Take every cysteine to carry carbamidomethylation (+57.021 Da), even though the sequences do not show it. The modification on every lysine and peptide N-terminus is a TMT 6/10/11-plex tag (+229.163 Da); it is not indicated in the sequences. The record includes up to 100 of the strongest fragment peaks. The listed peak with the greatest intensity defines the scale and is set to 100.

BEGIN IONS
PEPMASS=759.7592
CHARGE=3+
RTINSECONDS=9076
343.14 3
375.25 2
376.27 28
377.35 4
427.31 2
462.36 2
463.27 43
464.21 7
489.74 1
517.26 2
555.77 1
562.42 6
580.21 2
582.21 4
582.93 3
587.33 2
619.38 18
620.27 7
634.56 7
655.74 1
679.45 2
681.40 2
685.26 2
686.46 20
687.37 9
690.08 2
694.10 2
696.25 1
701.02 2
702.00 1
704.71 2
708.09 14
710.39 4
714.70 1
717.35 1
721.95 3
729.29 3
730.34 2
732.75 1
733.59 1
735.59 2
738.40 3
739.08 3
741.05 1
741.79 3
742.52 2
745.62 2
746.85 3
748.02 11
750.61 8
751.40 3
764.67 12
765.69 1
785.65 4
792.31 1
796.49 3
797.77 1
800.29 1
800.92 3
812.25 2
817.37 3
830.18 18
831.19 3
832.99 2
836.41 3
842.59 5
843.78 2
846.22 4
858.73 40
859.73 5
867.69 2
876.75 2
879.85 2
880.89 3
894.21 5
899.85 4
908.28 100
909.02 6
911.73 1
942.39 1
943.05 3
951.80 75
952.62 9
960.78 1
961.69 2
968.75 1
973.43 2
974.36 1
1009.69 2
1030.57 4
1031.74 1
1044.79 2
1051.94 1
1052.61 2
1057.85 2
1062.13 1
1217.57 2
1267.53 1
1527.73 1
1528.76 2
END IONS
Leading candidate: LPFVPPEEEFIMGVSK
Match probability: 99%
Elemental formula: C102[13C]8H171N19[15N]2O28S; Monoisotopic mass: 2276.2532 Da; Precursor mass error: +1.1 ppm; Share of listed intensity explained: 70%; Bond coverage: 10 of 15; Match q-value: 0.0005; Source protein: Integrin beta-1-binding protein 1 (ITGB1BP1, O14713); Observed mass: 2276.256 Da; Order not fixed by the main ion series: P2-F3, P6-F10
Fragment matches: 376.27 = y1+; 463.27 = y2+; 562.42 = y3+; 619.38 = y4+; 750.61 = y5+; 748.02 = y11++; 796.49 = y12++; 846.22 = y13++; 343.14 = b1+; 686.46 = b4+; 708.09 = b10++; 764.67 = b11++; 830.18 = b12++; 858.73 = b13++; 908.28 = b14++; 951.80 = b15++; 377.35 = y1+ isotope; 464.21 = y2+ isotope; 620.27 = y4+ isotope; 687.37 = b4+ isotope

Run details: The sample is from Homo sapiens. Sample conditions: fraction: 18. Proteins were subjected to digestion with trypsin. Mass spectrometer: Orbitrap Fusion Lumos. Fragmentation method: CID. Fragment m/z values are accurate only to about 0.5.